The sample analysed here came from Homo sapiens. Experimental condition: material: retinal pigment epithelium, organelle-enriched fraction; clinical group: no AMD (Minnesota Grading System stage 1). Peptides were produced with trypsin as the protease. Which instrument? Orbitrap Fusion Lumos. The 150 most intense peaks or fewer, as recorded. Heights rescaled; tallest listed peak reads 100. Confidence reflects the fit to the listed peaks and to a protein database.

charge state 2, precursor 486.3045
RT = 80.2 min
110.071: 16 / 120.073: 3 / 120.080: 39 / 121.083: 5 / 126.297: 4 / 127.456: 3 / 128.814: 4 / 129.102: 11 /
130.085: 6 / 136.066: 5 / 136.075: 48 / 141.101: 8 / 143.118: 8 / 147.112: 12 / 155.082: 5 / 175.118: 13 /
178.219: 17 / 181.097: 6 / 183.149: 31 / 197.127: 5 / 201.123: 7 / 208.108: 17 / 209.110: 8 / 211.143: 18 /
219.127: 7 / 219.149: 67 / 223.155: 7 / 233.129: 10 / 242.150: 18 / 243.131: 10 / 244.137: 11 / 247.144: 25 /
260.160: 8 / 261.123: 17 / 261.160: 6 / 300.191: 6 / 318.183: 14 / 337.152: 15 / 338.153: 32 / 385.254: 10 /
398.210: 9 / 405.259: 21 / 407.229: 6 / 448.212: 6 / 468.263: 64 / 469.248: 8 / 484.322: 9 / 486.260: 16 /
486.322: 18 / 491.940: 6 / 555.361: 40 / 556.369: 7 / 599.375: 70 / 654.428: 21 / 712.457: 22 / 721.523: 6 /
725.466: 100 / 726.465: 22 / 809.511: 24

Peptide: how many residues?
The peptide has 9 residues.

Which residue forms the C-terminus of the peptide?
That is arginine (R).

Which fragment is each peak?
{"175.118": "y1", "385.254": "y3", "484.322": "y4", "555.361": "y5", "654.428": "y6", "725.466": "y7", "247.144": "b2", "318.183": "b3", "219.149": "a2", "242.150": "internal AVA", "120.080": "Imm-F", "121.083": "Imm-F 13C", "556.369": "y5 13C", "726.465": "y7 13C"}

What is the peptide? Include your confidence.
FVAVAVPLR
Posterior probability: 0.99

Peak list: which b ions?
b2 and b3.